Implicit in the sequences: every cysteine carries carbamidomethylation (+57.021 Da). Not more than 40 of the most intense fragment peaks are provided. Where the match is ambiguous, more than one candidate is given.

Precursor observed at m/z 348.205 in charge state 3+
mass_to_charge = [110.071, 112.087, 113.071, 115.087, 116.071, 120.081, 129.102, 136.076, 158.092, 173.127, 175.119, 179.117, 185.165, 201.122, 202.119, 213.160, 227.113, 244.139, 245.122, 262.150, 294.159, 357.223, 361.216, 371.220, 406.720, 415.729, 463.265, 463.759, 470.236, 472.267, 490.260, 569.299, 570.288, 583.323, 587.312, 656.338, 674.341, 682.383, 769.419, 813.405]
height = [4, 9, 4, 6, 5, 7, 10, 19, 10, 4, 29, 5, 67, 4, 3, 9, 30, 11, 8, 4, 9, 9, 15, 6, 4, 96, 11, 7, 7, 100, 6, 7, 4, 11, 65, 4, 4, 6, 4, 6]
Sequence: VLSRPEVSR
Confidence: 0.99
Formula: C44H79N15O14; Calculated monoisotopic mass: 1041.5931 Da; Share of listed intensity explained: 80%; Bond coverage: 7 of 8; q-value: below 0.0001; Protein match: Prohibitin-3, mitochondrial (PHB3, O04331); Neutral mass: 1041.593 Da; Order taken from the database: S3-R4
Peak labels: Imm-R-NH3 112.087 | y1-NH3 158.092 | internal LS-CO 173.127 | y1 175.119 | a2 185.165 | internal LS 201.122 | b2 213.160 | y2-H2O 244.139 | y2-NH3 245.122 | y2 262.150 | y5++ 294.159 | internal LSR 357.223 | y3 361.216 | y7-H2O++ 406.720 | y7++ 415.729 | y8-H2O++ 463.265 | y8-NH3++ 463.759 | internal SRPE 470.236 | y8++ 472.267 | y4 490.260 | y5-H2O 569.299 | y5-NH3 570.288 | y5 587.312 | b6 682.383

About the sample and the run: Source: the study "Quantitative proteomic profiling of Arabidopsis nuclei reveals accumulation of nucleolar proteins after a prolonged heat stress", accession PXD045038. Material from Arabidopsis thaliana was analysed. Conditions of this sample: strain: Col-0; material: seedling nuclei; time: 15-day-old seedlings; medium: MS medium with 1% sucrose; extract: nuclear protein extract. Protease used: trypsin. Instrument: Q Exactive Plus.